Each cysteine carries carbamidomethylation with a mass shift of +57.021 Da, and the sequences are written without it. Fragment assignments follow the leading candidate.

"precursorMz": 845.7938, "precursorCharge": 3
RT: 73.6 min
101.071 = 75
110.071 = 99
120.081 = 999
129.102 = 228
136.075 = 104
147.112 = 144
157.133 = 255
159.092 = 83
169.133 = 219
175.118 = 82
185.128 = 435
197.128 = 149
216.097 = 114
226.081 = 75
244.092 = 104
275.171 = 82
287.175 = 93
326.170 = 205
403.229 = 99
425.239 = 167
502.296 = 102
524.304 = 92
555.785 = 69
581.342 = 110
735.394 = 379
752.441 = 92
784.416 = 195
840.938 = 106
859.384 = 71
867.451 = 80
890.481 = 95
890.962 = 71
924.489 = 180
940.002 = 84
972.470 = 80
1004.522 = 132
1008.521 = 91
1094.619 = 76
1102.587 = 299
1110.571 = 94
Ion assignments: 147.112 = y1, 275.171 = y2, 403.229 = y3, 502.296 = y4, 752.441 = y6, 924.489 = y8, 1110.571 = y9, 555.785 = y9^2, 840.938 = y14^2, 890.481 = y15^2, 940.002 = y16^2, 1004.522 = y17^2, 1102.587 = y19^2, 735.394 = y19^3, 784.416 = y20^3, 185.128 = b2, 129.102 = y1-H2O, 1008.521 = b18-H2O^2, 157.133 = a2, 169.133 = PV-CO internal, 197.128 = PV internal, 326.170 = PVE internal, 425.239 = PVEV internal, 524.304 = PVEVV internal, 101.071 = Q immonium, 110.071 = H immonium, 120.081 = F immonium, 159.092 = W immonium
Peptide: LAFPVEVVKLEEAWGDHLVQQK
Confidence: 99%
PTMs: none; Monoisotopic mass: 2534.3533 Da; Precursor error: +2.5 ppm; Matched intensity: 83%; Bonds covered: 13 of 21; Neutral mass: 2534.360 Da; Order not fixed by the main ion series: L1-A2, P4-V5, K9-A13, G15-D16, H17-L18

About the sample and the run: Origin (species): Homo sapiens. Recorded for this sample: material: ejaculated spermatozoa. Digestion was done with trypsin. Fragmentation used: HCD.